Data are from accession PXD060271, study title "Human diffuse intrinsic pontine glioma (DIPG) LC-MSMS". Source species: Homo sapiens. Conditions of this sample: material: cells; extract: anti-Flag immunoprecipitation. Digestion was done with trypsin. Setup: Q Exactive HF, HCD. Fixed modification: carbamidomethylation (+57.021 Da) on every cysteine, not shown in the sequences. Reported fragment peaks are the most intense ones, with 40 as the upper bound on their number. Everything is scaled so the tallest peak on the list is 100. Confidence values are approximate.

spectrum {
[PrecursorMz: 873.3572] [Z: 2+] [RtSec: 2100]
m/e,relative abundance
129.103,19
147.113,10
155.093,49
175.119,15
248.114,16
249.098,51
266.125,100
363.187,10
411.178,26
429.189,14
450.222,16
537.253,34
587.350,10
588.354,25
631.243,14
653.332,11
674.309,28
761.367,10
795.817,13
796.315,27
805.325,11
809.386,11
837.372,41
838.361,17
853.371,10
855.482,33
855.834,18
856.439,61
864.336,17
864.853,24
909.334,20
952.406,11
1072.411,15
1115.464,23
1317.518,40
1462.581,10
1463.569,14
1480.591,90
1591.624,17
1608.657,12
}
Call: HQYSDYDYHSSSEK 99%
Elemental formula: C75H100N20O29 | Mass error: +1.9 ppm | Matched intensity: 72%
Ions assigned:
* 147.113 = y(1) +K
* 363.187 = y(3) +SE
* 450.222 = y(4) +S
* 537.253 = y(5) +S
* 674.309 = y(6) +H
* 837.372 = y(7) +Y
* 952.406 = y(8) +D
* 1115.464 = y(9) +Y
* 1317.518 = y(11) +SD
* 1480.591 = y(12) +Y
* 1608.657 = y(13) +Q
* 266.125 = b(2) +HQ
* 429.189 = b(3) +Y
* 631.243 = b(5) +SD
* 909.334 = b(7) +YD
* 1072.411 = b(8) +Y
* 129.103 = y(1)-H2O
* 1462.581 = y(12)-H2O
* 1463.569 = y(12)-NH3
* 1591.624 = y(13)-NH3
* 795.817 = y(13)-H2O++
* 796.315 = y(13)-NH3++
* 248.114 = b(2)-H2O
* 249.098 = b(2)-NH3
* 411.178 = b(3)-H2O
* 864.336 = prec-H2O++
* 864.853 = prec-NH3++